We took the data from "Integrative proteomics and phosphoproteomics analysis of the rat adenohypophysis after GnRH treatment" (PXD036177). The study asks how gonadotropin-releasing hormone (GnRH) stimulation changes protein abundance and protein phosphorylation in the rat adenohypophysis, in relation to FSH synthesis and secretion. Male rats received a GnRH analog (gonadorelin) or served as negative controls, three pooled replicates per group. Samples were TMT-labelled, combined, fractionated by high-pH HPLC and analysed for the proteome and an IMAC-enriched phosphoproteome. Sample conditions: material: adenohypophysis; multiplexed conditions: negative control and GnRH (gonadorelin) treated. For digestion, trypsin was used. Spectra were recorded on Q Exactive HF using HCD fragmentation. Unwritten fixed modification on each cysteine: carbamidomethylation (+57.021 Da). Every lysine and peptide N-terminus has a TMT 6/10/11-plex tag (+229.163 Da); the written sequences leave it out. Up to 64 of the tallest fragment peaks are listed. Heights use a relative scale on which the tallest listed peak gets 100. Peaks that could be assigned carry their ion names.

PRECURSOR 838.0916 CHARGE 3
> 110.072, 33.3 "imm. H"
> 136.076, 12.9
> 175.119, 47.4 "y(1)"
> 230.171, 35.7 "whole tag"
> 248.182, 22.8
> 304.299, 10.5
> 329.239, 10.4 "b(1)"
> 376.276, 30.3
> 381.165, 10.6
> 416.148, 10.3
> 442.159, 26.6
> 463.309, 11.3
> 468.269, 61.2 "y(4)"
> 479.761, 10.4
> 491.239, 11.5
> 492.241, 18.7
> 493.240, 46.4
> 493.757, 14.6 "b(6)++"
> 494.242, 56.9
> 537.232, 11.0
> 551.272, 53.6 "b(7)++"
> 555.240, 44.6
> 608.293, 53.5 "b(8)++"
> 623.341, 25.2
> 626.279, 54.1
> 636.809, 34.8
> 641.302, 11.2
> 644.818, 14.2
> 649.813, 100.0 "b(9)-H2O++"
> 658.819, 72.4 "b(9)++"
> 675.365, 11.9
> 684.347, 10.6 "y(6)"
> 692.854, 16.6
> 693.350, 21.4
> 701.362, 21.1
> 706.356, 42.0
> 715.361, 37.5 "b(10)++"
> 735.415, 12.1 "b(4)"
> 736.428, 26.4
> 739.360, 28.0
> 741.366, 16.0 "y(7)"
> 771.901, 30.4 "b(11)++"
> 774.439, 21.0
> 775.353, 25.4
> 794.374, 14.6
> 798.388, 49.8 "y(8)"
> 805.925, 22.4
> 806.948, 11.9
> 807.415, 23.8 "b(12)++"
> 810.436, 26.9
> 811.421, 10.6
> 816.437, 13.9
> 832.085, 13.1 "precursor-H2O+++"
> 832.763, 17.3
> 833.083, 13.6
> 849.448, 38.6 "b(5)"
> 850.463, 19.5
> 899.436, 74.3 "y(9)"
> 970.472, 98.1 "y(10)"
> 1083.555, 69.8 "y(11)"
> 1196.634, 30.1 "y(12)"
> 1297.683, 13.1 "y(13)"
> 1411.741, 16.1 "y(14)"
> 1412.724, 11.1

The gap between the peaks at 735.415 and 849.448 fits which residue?
The residue mass of asparagine (N) is 114.043, which matches the gap of 114.033.

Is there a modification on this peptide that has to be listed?
No modification to report.

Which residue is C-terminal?
R (arginine).

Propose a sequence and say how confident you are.
1) VVCFNHDNTLLATGGTDGHVR (0.99)

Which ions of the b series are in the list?
b1, b4, b5, b6, b7, b8, b9, b10, b11 and b12.

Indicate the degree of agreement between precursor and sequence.
The error is +1.5 ppm, given a calculated m/z of 838.0903.

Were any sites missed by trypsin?
The peptide contains none.

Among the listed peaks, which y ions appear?
y1, y4, y6, y7, y8, y9, y10, y11, y12, y13 and y14.